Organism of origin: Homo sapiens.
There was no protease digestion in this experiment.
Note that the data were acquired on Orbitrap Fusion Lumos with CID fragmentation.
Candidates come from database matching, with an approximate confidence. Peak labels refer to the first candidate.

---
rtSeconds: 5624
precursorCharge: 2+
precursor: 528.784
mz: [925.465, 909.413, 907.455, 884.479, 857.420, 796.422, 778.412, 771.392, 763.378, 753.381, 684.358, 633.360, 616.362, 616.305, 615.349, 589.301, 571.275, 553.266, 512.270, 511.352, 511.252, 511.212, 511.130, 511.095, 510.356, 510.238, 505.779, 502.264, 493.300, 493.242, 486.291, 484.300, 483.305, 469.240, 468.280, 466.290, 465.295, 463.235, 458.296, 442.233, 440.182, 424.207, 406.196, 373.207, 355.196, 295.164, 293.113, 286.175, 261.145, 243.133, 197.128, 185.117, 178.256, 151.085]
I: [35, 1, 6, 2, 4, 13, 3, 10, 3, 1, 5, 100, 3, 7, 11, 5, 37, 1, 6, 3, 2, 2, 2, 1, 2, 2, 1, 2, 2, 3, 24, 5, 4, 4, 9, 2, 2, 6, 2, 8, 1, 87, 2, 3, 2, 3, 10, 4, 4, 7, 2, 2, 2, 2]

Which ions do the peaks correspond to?
- y2-H2O+, 243.13
- y2+, 261.15
- b3+, 286.18
- YE internal, 293.11
- b4-H2O+, 355.20
- b4+, 373.21
- y3-H2O+, 406.20
- y3+, 424.21
- FYE internal, 440.18
- a5+, 458.30
- b5-H2O+, 468.28
- b5+, 486.29
- SLFY internal, 511.25
- y4-H2O+, 553.27
- y4+, 571.28
- b6-H2O+, 615.35
- b6+, 633.36
- y5+, 684.36
- y6-H2O+, 753.38
- y6+, 771.39
- b7-H2O+, 778.41
- b7+, 796.42
- y7+, 884.48
- b8-H2O+, 907.46
- b8+, 925.47

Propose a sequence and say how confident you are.
TAISLFYEL
Match confidence: 0.99
Other candidates: -

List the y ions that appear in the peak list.
y2, y3, y4, y5, y6 and y7.

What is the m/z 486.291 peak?
You are looking at b5+ at m/z 486.291, which corresponds to the first 5 residues (TAISL), charge 1+.